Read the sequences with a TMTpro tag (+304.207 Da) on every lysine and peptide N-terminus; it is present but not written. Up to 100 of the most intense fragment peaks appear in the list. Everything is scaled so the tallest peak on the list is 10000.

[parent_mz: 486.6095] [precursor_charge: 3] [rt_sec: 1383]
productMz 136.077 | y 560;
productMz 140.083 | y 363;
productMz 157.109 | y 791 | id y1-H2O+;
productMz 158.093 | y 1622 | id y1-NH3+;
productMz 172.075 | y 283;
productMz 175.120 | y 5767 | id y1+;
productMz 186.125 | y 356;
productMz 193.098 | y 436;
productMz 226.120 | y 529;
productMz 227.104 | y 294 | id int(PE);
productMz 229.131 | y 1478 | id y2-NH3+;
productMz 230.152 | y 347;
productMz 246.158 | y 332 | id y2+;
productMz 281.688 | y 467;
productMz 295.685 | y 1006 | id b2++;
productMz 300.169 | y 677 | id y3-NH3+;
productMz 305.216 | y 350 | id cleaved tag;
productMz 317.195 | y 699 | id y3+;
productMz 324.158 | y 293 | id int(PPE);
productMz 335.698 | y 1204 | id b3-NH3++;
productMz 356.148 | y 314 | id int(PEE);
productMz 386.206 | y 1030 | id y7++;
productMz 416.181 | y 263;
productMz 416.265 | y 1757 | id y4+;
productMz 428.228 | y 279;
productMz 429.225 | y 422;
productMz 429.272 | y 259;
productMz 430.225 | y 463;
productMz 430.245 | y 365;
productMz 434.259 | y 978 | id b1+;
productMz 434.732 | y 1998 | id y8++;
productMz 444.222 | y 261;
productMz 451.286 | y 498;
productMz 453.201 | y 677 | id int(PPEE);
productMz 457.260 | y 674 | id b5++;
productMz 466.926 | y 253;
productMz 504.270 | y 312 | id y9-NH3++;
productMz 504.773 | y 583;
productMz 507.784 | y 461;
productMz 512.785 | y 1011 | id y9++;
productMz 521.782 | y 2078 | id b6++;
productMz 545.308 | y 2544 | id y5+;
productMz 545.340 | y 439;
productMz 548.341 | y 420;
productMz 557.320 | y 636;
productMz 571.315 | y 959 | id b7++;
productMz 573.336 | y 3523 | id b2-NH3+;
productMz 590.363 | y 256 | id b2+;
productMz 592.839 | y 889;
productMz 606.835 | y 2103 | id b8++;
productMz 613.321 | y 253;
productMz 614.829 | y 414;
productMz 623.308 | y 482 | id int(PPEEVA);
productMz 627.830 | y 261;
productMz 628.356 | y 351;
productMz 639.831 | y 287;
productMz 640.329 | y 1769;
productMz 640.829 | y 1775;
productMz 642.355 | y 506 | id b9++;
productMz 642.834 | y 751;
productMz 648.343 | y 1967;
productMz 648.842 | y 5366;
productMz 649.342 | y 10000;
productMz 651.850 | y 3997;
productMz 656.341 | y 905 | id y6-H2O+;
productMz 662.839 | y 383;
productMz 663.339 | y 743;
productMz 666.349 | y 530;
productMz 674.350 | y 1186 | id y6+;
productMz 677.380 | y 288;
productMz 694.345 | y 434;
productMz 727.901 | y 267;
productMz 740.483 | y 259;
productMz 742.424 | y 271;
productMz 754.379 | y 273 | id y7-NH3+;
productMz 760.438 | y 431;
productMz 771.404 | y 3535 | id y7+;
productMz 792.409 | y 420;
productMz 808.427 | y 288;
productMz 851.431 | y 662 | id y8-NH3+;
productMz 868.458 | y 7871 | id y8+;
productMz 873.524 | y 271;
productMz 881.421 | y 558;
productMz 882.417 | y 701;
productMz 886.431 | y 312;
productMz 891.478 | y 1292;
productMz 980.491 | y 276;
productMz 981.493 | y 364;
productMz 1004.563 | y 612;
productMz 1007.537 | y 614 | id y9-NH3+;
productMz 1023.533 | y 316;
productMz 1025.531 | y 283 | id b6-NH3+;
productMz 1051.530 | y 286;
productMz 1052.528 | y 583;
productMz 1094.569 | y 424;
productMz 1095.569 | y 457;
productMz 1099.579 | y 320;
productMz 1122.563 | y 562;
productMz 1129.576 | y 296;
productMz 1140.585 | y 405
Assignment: ERPPEEVAAR
Est. probability: 0.99
Alternative assignments: none close
Mods: only the fixed ones; Error: +7.4 ppm; Share of listed intensity explained: 51%; Bonds covered: 9 of 9; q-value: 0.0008; Taxon: Mus musculus; Observed mass: 1456.807 Da; Order taken from the database: none

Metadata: Species sampled: Mus musculus. Sample details: run type: fraction series; material: hippocampus; fraction: 11. Protein digestion was performed with trypsin. Spectra were acquired by HCD fragmentation; the instrument was Orbitrap Exploris 480.